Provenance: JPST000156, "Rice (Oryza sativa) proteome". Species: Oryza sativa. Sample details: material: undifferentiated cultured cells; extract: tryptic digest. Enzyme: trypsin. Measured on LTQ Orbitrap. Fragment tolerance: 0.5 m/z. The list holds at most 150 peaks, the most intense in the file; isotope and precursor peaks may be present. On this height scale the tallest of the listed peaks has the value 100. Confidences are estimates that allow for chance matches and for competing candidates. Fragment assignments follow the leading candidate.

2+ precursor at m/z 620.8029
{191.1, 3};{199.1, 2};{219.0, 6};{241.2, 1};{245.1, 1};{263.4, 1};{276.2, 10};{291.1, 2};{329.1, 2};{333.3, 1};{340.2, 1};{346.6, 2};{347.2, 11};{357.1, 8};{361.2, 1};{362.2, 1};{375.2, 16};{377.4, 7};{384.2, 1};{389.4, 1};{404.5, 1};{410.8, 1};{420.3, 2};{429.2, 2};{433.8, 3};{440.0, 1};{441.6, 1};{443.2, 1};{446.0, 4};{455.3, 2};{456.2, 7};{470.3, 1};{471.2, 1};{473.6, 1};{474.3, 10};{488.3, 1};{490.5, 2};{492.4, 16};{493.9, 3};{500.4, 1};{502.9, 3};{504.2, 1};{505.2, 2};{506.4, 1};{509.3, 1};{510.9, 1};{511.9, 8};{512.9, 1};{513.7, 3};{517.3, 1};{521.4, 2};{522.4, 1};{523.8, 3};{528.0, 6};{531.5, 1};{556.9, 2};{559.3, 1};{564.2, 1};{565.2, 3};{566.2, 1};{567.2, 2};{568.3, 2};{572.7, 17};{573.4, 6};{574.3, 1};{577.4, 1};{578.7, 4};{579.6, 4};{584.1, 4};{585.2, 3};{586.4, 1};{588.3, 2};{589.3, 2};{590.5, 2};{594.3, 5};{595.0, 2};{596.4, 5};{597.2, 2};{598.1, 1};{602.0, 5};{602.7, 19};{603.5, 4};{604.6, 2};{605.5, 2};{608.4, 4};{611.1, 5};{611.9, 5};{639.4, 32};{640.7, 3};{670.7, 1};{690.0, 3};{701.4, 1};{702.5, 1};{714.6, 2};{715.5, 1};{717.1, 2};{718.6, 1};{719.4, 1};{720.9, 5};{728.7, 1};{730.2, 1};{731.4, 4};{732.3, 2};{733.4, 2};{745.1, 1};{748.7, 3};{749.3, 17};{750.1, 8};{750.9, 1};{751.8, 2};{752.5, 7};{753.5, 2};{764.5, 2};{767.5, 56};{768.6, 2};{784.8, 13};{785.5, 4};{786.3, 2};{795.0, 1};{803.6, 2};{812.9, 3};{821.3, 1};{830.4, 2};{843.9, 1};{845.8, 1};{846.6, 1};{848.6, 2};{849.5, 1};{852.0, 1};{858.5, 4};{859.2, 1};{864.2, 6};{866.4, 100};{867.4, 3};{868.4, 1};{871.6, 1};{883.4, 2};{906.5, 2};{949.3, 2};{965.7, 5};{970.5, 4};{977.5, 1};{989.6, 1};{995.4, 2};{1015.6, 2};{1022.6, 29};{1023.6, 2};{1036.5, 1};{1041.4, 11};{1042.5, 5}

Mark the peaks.
377.4 y3, 492.4 y4, 639.4 y5, 767.5 y6, 866.4 y7, 1022.6 y9, 219.0 b2, 375.2 b4, 357.1 b4-H2O, 456.2 b5-H2O, 731.4 b7-H2O, 191.1 a2, 347.2 a4, 276.2 y2 or b3, 474.3 b5 or y4-H2O, 749.3 b7 or y6-H2O, 732.3 b7-H2O isotope, 768.6 y6 isotope, 867.4 y7 isotope, 1023.6 y9 isotope

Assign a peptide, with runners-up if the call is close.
{"SMGVVQFDTTR": "99%"}